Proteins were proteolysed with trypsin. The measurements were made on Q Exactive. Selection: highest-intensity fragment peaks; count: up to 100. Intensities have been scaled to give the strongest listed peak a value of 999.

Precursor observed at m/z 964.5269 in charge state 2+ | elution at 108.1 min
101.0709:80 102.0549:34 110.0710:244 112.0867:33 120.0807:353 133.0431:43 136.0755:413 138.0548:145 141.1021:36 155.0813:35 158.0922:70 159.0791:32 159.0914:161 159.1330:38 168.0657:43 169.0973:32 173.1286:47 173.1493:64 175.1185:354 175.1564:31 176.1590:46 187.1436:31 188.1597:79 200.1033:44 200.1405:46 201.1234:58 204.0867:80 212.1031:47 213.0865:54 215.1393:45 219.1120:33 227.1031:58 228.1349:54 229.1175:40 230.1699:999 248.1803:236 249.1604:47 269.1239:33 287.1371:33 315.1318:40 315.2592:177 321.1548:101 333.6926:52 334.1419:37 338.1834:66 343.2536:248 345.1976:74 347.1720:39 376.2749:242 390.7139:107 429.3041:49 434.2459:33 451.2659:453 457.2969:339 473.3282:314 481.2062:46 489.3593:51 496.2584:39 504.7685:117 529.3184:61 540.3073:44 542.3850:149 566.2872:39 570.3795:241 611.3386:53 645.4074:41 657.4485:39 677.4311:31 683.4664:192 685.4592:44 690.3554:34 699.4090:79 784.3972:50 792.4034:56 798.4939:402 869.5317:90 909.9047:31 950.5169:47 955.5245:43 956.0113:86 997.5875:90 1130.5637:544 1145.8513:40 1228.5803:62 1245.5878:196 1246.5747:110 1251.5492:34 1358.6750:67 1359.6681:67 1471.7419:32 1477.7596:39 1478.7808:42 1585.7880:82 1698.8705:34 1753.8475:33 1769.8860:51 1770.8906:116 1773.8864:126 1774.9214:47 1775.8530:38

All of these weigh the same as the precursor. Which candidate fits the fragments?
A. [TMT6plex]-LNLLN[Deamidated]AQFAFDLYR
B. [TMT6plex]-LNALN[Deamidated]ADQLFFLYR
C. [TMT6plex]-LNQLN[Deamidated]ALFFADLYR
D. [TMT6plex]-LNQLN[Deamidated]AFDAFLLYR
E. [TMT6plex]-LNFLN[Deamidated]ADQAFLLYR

A ([TMT6plex]-LNLLN[Deamidated]AQFAFDLYR). Matched ions (b and y): 17 for A, 8 for B, 11 for C, 8 for D and 8 for E.

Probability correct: 0.99
Marked peaks: 175.1185: y1; 338.1834: y2; 451.2659: y3; 566.2872: y4; 784.3972: y6; 1130.5637: y9; 1245.5878: y10; 1358.6750: y11; 1471.7419: y12; 1585.7880: y13; 343.2536: b1; 457.2969: b2; 570.3795: b3; 683.4664: b4; 798.4939: b5; 869.5317: b6; 997.5875: b7; 158.0922: y1-NH3; 321.1548: y2-NH3; 434.2459: y3-NH3; 315.2592: a1; 429.3041: a2; 542.3850: a3; 955.5245: prec-H2O(2+); 956.0113: prec-NH3(2+); 200.1033: internal AQ; 200.1405: internal NL-CO; 201.1234: internal LN[Deamidated]-CO; 219.1120: internal FA; 228.1349: internal NL; 229.1175: internal LN[Deamidated]; 315.1318: internal N[Deamidated]AQ; 334.1419: internal AFD; 347.1720: internal AQF; 481.2062: internal FAFD; 101.0709: imm(Q); 112.0867: imm(R-NH3); 120.0807: imm(F); 136.0755: imm(Y); 230.1699: tag ion; 1359.6681: y11 13C